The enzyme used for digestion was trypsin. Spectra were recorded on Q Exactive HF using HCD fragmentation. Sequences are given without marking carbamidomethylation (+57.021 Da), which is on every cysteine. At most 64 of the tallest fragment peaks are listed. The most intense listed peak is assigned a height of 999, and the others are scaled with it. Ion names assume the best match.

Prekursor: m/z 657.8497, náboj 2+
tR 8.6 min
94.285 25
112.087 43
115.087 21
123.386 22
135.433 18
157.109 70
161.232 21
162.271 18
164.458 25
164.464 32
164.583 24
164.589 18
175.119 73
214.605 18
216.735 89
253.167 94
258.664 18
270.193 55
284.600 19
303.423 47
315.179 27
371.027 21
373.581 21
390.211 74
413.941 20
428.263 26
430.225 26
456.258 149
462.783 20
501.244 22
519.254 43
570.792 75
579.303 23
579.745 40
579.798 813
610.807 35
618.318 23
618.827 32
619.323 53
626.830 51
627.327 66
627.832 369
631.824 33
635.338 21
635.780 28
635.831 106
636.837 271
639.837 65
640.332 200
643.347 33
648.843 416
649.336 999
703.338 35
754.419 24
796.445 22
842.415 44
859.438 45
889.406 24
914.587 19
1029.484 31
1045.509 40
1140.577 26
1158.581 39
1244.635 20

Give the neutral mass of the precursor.
With 1.00728 as the proton mass, (m/z − 1.00728) × 2 = 1313.685 Da.

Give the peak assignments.
  175.119 y1 +R
  390.211 y4 +GTG
  519.254 y5 +E
  859.438 y8 +PSR
  430.225 y8²⁺
  1045.509 y10 +GE
  270.193 b2 +LR
  456.258 b4 +GE
  796.445 b7 +PSR
  1140.577 b11
  570.792 b11²⁺
  157.109 y1-H2O
  315.179 y3-H2O
  501.244 y5-H2O
  842.415 y8-NH3
  253.167 b2-NH3
  428.263 a4
  648.843 precursor-H2O²⁺
  649.336 precursor-NH3²⁺
  112.087 immonium R-NH3

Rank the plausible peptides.
LRGEPSREGTGR
Certainty: confident

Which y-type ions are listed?
y1, y4, y5, y8 and y10.

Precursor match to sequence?
Expected m/z 657.8473; deviation +3.7 ppm.

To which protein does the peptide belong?
Amine oxidase, flavin-containing (NITINOP_0921, A0A0S4KRQ6), residues 258 to 269.